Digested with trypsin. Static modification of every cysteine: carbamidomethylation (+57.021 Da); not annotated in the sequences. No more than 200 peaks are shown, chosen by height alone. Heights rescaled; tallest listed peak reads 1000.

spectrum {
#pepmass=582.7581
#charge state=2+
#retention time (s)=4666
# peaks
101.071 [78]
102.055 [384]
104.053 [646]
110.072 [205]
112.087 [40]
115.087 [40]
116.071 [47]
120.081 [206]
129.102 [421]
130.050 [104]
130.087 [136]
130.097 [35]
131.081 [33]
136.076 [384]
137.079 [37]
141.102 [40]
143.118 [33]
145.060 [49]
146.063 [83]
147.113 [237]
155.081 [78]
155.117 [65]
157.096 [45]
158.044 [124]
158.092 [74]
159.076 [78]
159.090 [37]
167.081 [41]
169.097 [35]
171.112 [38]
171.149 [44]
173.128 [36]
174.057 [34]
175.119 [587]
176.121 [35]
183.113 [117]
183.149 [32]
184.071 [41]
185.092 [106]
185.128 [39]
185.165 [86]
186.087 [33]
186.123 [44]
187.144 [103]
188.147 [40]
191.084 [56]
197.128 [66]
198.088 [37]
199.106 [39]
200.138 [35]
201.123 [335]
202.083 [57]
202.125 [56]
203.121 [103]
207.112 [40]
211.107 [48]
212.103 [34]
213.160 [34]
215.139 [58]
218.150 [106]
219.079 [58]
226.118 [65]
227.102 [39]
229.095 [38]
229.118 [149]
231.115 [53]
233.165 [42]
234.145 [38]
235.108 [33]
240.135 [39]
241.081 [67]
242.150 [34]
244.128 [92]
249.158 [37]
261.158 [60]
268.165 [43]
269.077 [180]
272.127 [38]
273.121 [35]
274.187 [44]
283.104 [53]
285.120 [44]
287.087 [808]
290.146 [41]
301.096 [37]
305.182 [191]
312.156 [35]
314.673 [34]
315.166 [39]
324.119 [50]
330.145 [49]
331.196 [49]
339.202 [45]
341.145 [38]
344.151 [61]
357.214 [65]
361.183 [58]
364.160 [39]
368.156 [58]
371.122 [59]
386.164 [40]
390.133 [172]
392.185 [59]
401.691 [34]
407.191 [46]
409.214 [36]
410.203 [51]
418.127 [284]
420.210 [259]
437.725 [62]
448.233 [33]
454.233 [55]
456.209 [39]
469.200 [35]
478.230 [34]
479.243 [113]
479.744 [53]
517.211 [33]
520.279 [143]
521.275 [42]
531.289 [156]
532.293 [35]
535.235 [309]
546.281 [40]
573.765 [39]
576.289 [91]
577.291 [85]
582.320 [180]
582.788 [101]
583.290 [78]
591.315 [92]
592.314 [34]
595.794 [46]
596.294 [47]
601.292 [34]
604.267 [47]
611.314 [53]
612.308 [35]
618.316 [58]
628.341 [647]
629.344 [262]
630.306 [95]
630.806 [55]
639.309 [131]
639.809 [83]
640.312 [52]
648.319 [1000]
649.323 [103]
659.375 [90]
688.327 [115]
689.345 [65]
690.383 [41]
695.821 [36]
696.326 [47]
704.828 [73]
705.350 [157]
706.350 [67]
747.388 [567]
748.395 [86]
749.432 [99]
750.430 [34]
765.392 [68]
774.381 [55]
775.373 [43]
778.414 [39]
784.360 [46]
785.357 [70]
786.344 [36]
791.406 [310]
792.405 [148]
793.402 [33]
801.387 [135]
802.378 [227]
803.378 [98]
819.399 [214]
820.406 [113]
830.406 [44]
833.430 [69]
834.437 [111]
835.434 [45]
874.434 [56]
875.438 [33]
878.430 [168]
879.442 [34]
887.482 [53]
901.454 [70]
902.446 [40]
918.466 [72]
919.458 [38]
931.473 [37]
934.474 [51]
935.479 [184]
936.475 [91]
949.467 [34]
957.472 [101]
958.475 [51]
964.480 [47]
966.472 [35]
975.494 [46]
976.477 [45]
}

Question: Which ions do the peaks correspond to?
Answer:
- 102.055: immonium E
- 104.053: immonium M
- 129.102: y(1)-H2O
- 130.050: a(1)
- 130.087: y(1)-NH3
- 147.113: y(1)
- 158.044: b(1)
- 200.138: y(2)-H2O
- 201.123: y(2)-NH3
- 202.125: y(2)-NH3+i
- 218.150: y(2)
- 269.077: b(2)-H2O
- 287.087: b(2)
- 305.182: y(3)
- 390.133: a(3)
- 418.127: b(3)
- 420.210: y(4)
- 535.235: y(5)
- 630.306: y(6)-H2O
- 648.319: y(6)
- 649.323: y(6)+i
- 747.388: y(7)
- 748.395: y(7)+i
- 878.430: y(8)

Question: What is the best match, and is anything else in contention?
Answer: (fo)-EEMVLDDSAK (confidence 90%)

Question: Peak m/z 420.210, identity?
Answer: That peak, m/z 420.210, is y(4): the last 4 residues (DSAK), charge 1+.

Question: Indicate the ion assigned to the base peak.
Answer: The signal at m/z 648.319 corresponds to y(6), namely the last 6 residues (LDDSAK), charge 1+.

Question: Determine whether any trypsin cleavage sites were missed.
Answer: No site was missed.

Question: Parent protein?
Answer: Sarcoplasmic/endoplasmic reticulum calcium ATPase 1 (Atp2a1, Q8R429), residues 574 to 583.